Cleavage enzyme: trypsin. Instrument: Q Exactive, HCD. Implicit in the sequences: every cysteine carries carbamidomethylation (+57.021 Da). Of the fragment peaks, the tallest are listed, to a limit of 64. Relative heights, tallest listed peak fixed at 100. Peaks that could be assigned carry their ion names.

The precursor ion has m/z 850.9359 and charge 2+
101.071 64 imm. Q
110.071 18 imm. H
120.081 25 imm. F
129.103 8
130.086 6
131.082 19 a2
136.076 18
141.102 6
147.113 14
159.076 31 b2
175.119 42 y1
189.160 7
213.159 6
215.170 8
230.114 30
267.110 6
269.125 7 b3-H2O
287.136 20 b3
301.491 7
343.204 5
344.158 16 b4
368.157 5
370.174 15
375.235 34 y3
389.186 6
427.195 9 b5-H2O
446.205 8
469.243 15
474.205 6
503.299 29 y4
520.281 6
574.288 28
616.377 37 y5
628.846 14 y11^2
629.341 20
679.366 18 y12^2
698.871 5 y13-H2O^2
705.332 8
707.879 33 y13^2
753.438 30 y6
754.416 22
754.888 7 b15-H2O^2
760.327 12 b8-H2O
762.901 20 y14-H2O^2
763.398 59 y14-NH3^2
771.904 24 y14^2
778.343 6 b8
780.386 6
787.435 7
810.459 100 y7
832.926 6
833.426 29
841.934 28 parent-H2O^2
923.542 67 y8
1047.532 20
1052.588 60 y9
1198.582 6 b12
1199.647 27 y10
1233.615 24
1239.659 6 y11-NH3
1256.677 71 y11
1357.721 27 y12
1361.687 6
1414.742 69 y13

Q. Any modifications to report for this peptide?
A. No modifications to list.

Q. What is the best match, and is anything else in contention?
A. SAQGTGFELGHLQSIR
Match probability: 99%
Alternatives: none close

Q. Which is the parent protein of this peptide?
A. Palmitoyltransferase (ZDHHC5, A0A8V1ACZ6, Gallus gallus), residues 431 to 446; it is shared, with other genes numbering 2.

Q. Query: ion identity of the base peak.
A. The ion y7 gives the peak at m/z 810.459; it corresponds to the last 7 residues (GHLQSIR), charge 1+.